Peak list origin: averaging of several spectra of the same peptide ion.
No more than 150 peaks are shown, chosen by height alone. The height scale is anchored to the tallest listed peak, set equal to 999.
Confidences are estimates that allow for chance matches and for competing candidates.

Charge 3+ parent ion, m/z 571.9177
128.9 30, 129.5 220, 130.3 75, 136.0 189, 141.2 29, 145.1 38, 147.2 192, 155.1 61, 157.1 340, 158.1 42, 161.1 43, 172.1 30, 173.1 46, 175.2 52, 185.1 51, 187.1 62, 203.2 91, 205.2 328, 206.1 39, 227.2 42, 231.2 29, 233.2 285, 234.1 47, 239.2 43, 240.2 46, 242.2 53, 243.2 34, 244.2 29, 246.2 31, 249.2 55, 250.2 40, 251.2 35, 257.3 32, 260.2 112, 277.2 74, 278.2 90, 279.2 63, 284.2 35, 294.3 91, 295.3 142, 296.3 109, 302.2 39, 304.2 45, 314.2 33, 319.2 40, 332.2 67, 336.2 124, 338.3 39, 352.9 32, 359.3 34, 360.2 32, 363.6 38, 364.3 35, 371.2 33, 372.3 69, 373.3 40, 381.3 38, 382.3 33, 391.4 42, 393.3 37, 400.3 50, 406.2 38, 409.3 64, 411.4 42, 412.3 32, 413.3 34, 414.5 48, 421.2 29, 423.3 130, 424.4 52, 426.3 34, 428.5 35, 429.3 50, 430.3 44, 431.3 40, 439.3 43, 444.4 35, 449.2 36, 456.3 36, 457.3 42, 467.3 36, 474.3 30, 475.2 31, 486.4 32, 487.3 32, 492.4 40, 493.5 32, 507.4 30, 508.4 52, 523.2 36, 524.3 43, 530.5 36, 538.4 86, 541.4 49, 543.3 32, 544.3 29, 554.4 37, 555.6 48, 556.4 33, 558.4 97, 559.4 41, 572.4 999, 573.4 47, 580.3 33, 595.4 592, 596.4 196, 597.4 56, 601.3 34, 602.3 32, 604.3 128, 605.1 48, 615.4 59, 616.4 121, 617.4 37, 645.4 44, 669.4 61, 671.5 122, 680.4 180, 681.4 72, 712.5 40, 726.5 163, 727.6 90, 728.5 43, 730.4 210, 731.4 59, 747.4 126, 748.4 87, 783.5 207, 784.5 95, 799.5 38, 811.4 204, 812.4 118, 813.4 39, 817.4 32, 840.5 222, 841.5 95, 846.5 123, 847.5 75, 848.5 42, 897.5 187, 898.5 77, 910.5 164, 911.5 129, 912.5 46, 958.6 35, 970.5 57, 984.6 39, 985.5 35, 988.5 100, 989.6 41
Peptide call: KQDGEGDSGGGMGDYLK
Conf.: 0.99
PTMs: none
Elemental formula: C69H108N20O29S
Theoretical neutral mass: 1712.7312 Da
Intensity explained: 30%
Peak labels:
y1 147.2
y2 260.2
y3 423.3
y4 538.4
y5 595.4
y6 726.5
y7 783.5
y8 840.5
y9 897.5
y10 984.6
b2 257.3
b3 372.3
b4 429.3
b5 558.4
b6 615.4
b7 730.4
b8 817.4
b8++ 409.3
b11 988.5
b2-H2O 239.2
b8-H2O++ 400.3
Y immonium 136.0
y3 iso1 424.4
b5 iso1 559.4
y5 iso1 596.4
y6 iso1 727.6
b7 iso1 731.4
y8 iso1 841.5
y9 iso1 898.5
b11 iso1 989.6

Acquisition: The material is from Zea mays. Tandem mass spectra were obtained by HCD. Fragment m/z values are accurate only to about 0.5.